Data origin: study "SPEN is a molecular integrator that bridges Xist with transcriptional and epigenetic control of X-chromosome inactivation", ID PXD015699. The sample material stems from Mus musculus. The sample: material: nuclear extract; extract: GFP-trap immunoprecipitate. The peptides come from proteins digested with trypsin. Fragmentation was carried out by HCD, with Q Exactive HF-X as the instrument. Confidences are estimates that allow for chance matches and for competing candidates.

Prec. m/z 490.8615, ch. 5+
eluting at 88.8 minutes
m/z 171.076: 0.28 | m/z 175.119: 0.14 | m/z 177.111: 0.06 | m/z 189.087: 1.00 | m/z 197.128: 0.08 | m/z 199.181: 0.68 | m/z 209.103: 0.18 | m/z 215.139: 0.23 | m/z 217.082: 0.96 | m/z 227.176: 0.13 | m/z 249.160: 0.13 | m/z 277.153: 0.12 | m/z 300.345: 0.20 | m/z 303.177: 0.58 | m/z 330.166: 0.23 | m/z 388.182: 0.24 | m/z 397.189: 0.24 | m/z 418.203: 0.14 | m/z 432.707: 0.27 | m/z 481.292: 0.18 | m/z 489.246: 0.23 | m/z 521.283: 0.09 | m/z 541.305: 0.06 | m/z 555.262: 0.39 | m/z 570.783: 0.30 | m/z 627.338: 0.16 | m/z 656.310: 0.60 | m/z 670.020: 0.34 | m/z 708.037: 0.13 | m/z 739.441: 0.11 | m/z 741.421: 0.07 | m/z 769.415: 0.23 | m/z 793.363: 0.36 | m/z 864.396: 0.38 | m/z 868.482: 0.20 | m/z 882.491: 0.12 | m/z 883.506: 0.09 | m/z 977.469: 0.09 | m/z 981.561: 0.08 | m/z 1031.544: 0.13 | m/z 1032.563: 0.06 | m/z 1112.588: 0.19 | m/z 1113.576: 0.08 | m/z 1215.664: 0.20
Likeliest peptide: SELIEAIREAVVYLAHTHDGAR
Certainty: high, 99%
PTMs: none | Molecular formula: C107H172N32O34 | Mass error: -0.1 ppm | Explained intensity: 74% | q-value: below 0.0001 | Observed mass: 2449.271 Da | Residues whose order the peaks leave open: S1-E2, E5-E9, G20-A21
Annotation:
* 175.119 = y1
* 303.177 = y3
* 418.203 = y4
* 555.262 = y5
* 656.310 = y6
* 793.363 = y7
* 397.189 = y7++
* 864.396 = y8
* 432.707 = y8++
* 489.246 = y9++
* 570.783 = y10++
* 670.020 = y18+++
* 217.082 = b2
* 330.166 = b3
* 521.283 = b9++
* 1112.588 = b10
* 388.182 = y7-H2O++
* 189.087 = a2
* 199.181 = internal LI-CO
* 209.103 = internal AH
* 227.176 = internal LI
* 249.160 = internal YL-CO
* 277.153 = internal YL